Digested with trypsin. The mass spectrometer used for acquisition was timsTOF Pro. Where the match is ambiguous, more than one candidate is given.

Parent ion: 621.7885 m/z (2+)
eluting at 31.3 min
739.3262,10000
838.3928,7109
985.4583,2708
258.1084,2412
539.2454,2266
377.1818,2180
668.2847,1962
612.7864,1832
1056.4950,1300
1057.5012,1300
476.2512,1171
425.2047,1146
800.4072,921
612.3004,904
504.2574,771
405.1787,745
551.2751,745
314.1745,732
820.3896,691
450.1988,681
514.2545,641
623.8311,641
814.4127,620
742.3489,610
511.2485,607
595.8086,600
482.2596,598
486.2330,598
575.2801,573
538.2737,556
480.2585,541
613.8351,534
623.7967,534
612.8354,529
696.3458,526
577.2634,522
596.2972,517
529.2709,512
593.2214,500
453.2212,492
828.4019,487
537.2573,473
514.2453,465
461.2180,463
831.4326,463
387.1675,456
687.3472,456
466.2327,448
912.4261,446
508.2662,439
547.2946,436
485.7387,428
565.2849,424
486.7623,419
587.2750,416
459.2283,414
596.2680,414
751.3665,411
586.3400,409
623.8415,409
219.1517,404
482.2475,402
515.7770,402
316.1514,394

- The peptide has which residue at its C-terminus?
  That is lysine (K).

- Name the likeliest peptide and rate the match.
  GEAFVAENYDK (confidence 0.99)

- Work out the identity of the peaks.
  [(425.2047, "y3"), (539.2454, "y4"), (668.2847, "y5"), (739.3262, "y6"), (838.3928, "y7"), (985.4583, "y8"), (1056.4950, "y9"), (258.1084, "b3"), (405.1787, "b4"), (575.2801, "b6"), (820.3896, "y7-H2O"), (387.1675, "b4-H2O"), (486.2330, "b5-H2O"), (377.1818, "a4"), (612.7864, "prec-H2O++"), (1057.5012, "y9 iso1")]

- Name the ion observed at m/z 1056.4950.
  For m/z 1056.4950, the assignment is y9: the last 9 residues (AFVAENYDK), charge 1+.